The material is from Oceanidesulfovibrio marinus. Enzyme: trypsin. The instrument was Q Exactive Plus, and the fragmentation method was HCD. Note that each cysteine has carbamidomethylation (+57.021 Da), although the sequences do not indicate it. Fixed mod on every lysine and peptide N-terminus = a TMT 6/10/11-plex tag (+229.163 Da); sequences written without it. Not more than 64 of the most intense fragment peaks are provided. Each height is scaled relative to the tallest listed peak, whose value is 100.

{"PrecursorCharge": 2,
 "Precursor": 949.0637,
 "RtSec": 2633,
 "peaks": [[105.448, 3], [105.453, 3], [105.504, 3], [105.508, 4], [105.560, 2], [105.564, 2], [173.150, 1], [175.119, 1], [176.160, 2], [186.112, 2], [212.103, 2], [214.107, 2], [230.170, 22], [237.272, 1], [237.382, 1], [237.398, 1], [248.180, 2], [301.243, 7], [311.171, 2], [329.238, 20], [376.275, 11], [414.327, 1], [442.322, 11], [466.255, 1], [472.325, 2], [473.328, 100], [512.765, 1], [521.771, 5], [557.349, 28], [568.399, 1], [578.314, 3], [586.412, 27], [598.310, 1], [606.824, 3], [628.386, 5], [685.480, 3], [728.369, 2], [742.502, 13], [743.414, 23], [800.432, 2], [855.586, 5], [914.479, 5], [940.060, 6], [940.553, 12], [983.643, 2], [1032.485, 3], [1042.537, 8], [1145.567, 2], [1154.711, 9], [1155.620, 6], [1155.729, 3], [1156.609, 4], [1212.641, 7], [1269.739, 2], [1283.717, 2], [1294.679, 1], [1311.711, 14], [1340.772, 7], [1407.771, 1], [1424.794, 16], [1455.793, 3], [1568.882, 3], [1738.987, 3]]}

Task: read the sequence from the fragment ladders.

The 2+ precursor ion, m/z 949.0637, has neutral mass 1896.113 Da.

We read the y series from the C-terminus, starting from water plus a proton (19.018):
y1 376.275: +357.257 = K(+229.16)
y2 473.328: +97.053 = P
y3 586.412: +113.084 = L/I
y4 685.480: +99.068 = V
y5 742.502: +57.022 = G
y6 855.586: +113.084 = L/I
y7 983.643: +128.057 = Q
y9 1154.711: +171.068 = a gap consistent with G + N
y10 1269.739: +115.028 = D
y11 1340.772: +71.033 = A
y12 1455.793: +115.021 = D
y13 1568.882: +113.089 = L/I
What is left from the last y ion to MH+: 328.24 = V with the terminal +229.16

b series from the N-terminal end, starting value H+ (1.007):
b1 329.238: +328.231 = V with the terminal +229.16
b2 442.322: +113.084 = L/I
b3 557.349: +115.027 = D
b4 628.386: +71.037 = A
b5 743.414: +115.028 = D
b6 800.432: +57.018 = G
b7 914.479: +114.047 = N
b8 1042.537: +128.058 = Q
b9 1155.620: +113.083 = L/I
b10 1212.641: +57.021 = G
b11 1311.711: +99.070 = V
b12 1424.794: +113.083 = L/I
Last b ion to MH+ minus water: 454.32 = a gap consistent with K(+229.16) + P

The matched sequence, VIDADGNQLGVLPK, has a theoretical mass of 1896.109 Da. Note that the steps do not separate L from I.

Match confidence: almost certain, 99%
Peak identities:
cleaved tag	230.170
a1	301.243
b1	329.238
y1	376.275
a2	414.327
b2	442.322
y2	473.328
b3	557.349
y3-18	568.399
y3	586.412
b4	628.386
y4	685.480
y5	742.502
b5	743.414
b6	800.432
y6	855.586
b7	914.479
precursor-18^2	940.060
precursor-17^2	940.553
y7	983.643
b8	1042.537
y9	1154.711
b9	1155.620
b10	1212.641
y10	1269.739
a11	1283.717
b11-17	1294.679
b11	1311.711
y11	1340.772
b12-17	1407.771
b12	1424.794
y12	1455.793
y13	1568.882